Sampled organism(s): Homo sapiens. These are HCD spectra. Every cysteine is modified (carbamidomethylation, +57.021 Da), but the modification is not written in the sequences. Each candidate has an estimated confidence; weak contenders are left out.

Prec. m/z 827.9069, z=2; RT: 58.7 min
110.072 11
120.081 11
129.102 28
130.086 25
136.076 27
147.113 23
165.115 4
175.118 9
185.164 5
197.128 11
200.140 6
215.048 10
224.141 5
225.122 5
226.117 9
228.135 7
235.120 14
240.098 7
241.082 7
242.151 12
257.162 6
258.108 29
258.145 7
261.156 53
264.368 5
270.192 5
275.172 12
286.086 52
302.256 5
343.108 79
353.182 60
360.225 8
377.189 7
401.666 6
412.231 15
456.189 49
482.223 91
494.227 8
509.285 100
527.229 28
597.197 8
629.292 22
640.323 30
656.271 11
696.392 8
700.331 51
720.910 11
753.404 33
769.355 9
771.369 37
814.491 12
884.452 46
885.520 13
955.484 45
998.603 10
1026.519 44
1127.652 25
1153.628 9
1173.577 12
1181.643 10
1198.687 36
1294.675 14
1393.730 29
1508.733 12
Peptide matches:
- [Gln->pyro-Glu]-QLQEFAAMLMPHQK 99%
Molecular formula: C74H115N19O20S2
Error: -0.9 ppm
Matched intensity: 56%
Source protein: COP9 signalosome complex subunit 4 (COPS4, Q9BT78)
Location: 277-290
Protein's organism: Homo sapiens
Neutral mass: 1653.799 Da
Order taken from the database: Q1-L2
Explained peaks:
| m/z | ion |
|---|---|
| 509.285 | y(4) |
| 482.223 | b(4) |
| 353.182 | b(3) |
| 700.331 | b(6) |
| 884.452 | y(7) |
| 955.484 | y(8) |
| 1026.519 | y(9) |
| 771.369 | b(7) |
| 753.404 | y(6) |
| 640.323 | y(5) |
| 258.108 | internal-QE |
| 129.102 | y(1)-18 |
| 130.086 | y(1)-17 |
| 147.113 | y(1) |
| 629.292 | b(5) |
| 412.231 | y(3) |
| 235.120 | internal-PH |
| 242.151 | internal-LQ |
| 275.172 | y(2) |
| 1173.577 | y(10) |
| 110.072 | immonium H |
| 120.081 | immonium F |
| 197.128 | a(2) |
| 258.145 | y(2)-17 |
| 240.098 | internal-QE-18 |
| 257.162 | y(2)-18 |
| 225.122 | b(2) |